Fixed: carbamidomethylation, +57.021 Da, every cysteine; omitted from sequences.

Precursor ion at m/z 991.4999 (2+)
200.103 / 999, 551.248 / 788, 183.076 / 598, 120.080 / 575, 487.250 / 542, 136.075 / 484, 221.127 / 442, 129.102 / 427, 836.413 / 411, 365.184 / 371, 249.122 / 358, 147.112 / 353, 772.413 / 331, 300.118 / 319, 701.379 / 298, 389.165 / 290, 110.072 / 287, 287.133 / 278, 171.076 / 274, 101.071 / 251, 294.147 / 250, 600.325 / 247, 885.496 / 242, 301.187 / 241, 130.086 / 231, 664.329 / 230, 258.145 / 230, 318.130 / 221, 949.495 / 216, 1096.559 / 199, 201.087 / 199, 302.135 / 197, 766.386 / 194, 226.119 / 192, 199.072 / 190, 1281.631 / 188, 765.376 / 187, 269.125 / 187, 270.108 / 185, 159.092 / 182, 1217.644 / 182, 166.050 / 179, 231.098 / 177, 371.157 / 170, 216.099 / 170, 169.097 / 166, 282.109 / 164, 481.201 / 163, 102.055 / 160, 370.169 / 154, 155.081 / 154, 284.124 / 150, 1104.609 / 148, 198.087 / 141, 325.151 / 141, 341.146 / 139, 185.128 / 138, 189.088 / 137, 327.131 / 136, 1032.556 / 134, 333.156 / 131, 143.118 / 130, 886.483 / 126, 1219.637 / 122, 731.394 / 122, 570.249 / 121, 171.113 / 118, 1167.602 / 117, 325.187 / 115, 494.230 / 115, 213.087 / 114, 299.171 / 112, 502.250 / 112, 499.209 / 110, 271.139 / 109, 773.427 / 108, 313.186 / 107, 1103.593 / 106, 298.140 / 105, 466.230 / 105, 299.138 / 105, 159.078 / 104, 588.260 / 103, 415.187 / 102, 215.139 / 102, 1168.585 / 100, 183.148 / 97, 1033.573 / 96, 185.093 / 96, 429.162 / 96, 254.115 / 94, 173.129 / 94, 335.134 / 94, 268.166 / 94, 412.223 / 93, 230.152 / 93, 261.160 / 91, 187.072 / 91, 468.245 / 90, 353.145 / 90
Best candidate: AQSTEALNAFIATIGEAM[+15.9949]K (confidence 99%)
PTMs: oxidation on M18
Explained intensity: 56%
Bonds covered: 15 of 18
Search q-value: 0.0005
Observed mass: 1980.985 Da
Peaks accounted for:
- b2, 200.10
- y5, 551.25
- b2-NH3, 183.08
- F immonium, 120.08
- y5-CH4SO, 487.25
- y1-H2O, 129.10
- y8, 836.41
- y3, 365.18
- y1, 147.11
- y8-CH4SO, 772.41
- int(STE-H2O), 300.12
- y7-CH4SO, 701.38
- int(STEA), 389.17
- b3, 287.13
- Q immonium, 101.07
- y2, 294.15
- y9-CH4SO, 885.50
- y3-CH4SO, 301.19
- y1-NH3, 130.09
- y6, 664.33
- int(STE), 318.13
- y9, 949.50
- y10, 1096.56
- int(TEA), 302.14
- y12, 1281.63
- y7, 765.38
- b3-H2O, 269.13
- b3-NH3, 270.11
- y12-CH4SO, 1217.64
- b4-NH3, 371.16
- E immonium, 102.06
- b4-H2O, 370.17
- int(TEA-H2O), 284.12
- int(NAF), 333.16
- b6-H2O, 570.25
- y11, 1167.60
- y4, 494.23
- int(ALN), 299.17
- b5-H2O, 499.21
- b6, 588.26

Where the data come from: The peptides result from digestion with trypsin. The peptide ions were fragmented by HCD; the mass spectrometer was Q Exactive.